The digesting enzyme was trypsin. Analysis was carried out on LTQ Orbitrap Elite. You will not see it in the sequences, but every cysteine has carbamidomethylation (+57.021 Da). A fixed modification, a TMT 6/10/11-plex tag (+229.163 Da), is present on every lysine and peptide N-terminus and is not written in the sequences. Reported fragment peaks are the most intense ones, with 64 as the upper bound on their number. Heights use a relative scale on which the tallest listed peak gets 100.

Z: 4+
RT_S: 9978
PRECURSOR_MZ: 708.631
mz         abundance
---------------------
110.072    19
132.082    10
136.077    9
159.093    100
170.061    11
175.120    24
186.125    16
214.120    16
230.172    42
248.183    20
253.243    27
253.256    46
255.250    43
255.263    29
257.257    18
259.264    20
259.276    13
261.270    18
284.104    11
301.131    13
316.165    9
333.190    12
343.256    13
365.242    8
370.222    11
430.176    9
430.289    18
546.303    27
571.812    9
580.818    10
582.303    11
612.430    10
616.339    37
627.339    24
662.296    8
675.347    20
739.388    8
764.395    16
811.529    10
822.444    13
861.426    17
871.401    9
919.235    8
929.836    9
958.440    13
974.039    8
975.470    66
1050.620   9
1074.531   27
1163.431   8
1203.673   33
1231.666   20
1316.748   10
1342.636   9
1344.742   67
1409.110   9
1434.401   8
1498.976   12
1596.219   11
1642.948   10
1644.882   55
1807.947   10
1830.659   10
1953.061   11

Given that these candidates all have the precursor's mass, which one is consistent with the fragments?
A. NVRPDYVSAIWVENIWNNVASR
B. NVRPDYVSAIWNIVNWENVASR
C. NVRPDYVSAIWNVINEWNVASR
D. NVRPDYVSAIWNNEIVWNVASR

Choice B, NVRPDYVSAIWNIVNWENVASR. Matched b and y ions by option: 7 for A, 12 for B, 10 for C and 8 for D.

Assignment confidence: 0.99
Fragment ions: [(159.093, "immonium W"), (1344.742, "b10"), (975.470, "y8"), (1644.882, "b12"), (230.172, "cleaved tag"), (616.339, "b9++"), (1203.673, "a9"), (1074.531, "y9"), (546.303, "y5"), (175.120, "y1"), (1231.666, "b9"), (675.347, "y6"), (861.426, "y7"), (186.125, "int(VN-CO)"), (214.120, "int(VN)"), (301.131, "int(WN)"), (958.440, "y8-NH3"), (333.190, "y3"), (1953.061, "b15-H2O"), (580.818, "b8++"), (316.165, "y3-NH3"), (571.812, "b8-H2O++"), (136.077, "immonium Y"), (430.176, "int(NWE)")]